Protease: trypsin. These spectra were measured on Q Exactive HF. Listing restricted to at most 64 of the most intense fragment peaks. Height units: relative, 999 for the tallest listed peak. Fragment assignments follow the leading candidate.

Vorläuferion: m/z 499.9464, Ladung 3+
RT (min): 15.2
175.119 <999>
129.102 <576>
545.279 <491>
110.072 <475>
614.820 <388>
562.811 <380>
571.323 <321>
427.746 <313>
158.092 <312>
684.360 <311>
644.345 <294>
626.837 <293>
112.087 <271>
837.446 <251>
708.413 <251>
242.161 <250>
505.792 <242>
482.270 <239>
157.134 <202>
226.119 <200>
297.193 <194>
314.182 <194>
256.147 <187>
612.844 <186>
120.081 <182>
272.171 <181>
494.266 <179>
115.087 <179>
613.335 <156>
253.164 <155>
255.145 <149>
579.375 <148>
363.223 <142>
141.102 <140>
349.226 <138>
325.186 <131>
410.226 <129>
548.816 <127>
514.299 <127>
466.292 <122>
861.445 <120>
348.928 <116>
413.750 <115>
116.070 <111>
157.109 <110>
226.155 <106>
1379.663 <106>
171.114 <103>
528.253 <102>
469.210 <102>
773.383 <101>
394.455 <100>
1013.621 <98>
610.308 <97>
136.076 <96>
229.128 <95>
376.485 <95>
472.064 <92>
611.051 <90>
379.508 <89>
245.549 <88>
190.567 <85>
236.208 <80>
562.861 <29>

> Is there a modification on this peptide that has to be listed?
No, none.

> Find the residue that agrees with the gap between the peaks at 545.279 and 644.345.
The spacing comes out at 99.066. That corresponds to valine (V), residue mass 99.068.

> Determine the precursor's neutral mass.
First m/z − 1.00728, then × 3: 1496.817 Da.

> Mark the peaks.
175.119 → y1
545.279 → y5
614.820 → y11(2+)
562.811 → b10(2+)
427.746 → b7(2+)
158.092 → y1-17
684.360 → y12-17(2+)
644.345 → y6
626.837 → b11(2+)
112.087 → imm. R-17
837.446 → b7-17
708.413 → b6-17
242.161 → b4(2+)
505.792 → b9(2+)
494.266 → precursor-17(3+)
253.164 → b2-17
579.375 → b5-17
363.223 → b6(2+)
466.292 → b4-17
157.109 → y1-18
528.253 → y5-17
773.383 → y7
229.128 → y2-17

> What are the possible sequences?
IRGRLEEVGNQAR, 99%